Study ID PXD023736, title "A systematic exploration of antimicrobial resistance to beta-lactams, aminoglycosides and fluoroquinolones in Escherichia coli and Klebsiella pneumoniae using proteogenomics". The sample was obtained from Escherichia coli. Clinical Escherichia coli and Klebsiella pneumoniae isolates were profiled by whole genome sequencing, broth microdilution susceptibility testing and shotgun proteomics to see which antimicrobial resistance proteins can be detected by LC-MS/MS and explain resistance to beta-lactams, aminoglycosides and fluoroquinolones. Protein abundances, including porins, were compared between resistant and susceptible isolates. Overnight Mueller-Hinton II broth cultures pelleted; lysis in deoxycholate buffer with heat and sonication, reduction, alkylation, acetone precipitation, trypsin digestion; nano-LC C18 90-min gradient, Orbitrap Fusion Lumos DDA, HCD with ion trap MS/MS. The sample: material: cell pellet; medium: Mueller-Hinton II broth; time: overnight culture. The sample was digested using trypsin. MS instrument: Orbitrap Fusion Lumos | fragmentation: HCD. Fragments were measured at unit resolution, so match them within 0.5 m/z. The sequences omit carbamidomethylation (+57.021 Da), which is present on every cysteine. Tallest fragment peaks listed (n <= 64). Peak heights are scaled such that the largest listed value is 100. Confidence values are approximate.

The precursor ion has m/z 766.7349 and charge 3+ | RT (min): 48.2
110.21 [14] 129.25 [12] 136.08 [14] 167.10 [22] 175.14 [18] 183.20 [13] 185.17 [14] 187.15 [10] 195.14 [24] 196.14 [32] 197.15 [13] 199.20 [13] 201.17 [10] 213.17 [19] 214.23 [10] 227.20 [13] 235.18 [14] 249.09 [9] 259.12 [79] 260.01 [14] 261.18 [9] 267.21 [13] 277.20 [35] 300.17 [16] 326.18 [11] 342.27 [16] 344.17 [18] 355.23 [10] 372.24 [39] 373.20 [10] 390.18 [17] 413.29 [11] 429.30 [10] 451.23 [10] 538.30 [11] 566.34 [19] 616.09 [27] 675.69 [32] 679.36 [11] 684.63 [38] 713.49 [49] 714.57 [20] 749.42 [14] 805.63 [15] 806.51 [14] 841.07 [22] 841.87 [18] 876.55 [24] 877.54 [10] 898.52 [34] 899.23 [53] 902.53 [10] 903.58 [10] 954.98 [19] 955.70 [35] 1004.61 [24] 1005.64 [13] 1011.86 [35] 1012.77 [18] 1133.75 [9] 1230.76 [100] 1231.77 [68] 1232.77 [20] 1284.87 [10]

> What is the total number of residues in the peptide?
19 residues.

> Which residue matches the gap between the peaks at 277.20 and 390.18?
Observed difference: 112.98. Matching residue: leucine or isoleucine (L/I). Residue mass: 113.08.

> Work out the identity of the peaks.
175.14 is y1 +R; 195.14 is y3++ +TI; 713.49 is y6 +PNL; 876.55 is y7 +Y; 1004.61 is y8 +K; 1133.75 is y9 +E; 1230.76 is y10 +P; 616.09 is y10++; 684.63 is y11++ +H; 805.63 is y13++ +IE; 841.07 is y14++ +A; 898.52 is y15++ +D; 954.98 is y16++ +L; 1011.86 is y17++ +L; 277.20 is b2 +EM[Oxidation]; 390.18 is b3 +L; 899.23 is b15++; 955.70 is b16++ +L; 259.12 is b2-H2O; 249.09 is a2; 372.24 is b3-H2O or y3-NH3; 110.21 is immonium H; 136.08 is immonium Y; 714.57 is y6 M+1; 877.54 is y7 M+1; 1005.64 is y8 M+1; 1231.77 is y10 M+1

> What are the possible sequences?
1. EM[Oxidation]LLDAIEHPEKYPNLTIR	99%